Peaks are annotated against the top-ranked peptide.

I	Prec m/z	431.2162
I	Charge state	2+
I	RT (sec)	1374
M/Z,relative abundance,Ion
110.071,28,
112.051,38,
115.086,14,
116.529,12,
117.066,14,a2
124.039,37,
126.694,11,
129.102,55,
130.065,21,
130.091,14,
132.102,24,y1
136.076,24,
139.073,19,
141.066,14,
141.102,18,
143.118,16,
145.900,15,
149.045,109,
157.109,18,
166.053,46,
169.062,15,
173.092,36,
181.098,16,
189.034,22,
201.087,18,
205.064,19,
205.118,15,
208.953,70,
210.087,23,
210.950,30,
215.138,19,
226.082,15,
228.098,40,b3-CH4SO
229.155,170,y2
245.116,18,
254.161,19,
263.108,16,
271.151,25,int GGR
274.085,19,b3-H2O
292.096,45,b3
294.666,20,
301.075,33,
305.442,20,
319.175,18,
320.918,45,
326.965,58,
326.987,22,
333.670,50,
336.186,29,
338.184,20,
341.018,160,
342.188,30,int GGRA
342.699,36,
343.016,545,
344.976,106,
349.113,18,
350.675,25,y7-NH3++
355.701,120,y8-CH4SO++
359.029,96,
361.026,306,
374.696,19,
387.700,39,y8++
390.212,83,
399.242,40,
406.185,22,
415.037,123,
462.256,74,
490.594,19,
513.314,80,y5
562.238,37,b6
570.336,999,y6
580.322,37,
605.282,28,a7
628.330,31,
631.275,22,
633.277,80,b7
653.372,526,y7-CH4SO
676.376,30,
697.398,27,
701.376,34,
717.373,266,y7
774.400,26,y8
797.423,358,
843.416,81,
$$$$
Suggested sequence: SGM(ox)GGRAPL
Certainty: 99%
Mods: oxidation on M3 | Calculated mass: 860.4174 Da | Error: +0.5 ppm | Backbone bonds with an ion: 7 of 8 | Protein: RNA binding motif protein, X-linked-like-1 (RBMXL1, Q96E39) | Residues: 175-183 | Neutral mass: 860.418 Da

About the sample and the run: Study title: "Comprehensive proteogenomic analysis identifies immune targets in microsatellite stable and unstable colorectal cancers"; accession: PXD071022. Sample: Homo sapiens. Sample conditions: material: primary tumor tissue (colon); clinical group: colorectal adenocarcinoma; extract: HLA class I peptides (W6/32 immunoprecipitation). Protease digestion: not performed. Instrument used: Orbitrap Ascend.